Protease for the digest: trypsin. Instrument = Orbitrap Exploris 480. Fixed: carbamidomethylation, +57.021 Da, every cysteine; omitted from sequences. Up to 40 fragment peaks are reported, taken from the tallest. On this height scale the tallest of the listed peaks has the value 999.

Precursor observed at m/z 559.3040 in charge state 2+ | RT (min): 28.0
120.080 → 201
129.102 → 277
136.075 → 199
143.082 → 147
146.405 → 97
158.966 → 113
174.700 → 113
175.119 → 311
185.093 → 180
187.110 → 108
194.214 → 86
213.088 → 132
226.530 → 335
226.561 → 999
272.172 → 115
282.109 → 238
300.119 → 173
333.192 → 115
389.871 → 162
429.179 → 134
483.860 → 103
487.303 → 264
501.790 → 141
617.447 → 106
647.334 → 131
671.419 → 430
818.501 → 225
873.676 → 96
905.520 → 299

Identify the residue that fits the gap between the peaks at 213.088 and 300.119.
The observed gap, 87.031, agrees with the residue mass of serine (S), 87.032.

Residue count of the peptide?
It has 10 residues.

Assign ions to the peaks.
- 175.119: y1 +R
- 487.303: y4 +PSK
- 671.419: y6 +LA
- 818.501: y7 +F
- 905.520: y8 +S
- 501.790: y9(2+) +P
- 213.088: b2 +DP
- 300.119: b3 +S
- 282.109: b3-H2O
- 429.179: b4-H2O
- 185.093: a2
- 120.080: F immonium

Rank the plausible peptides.
DPSFLAPSKR
ID confidence: 0.99
Other possibilities: none close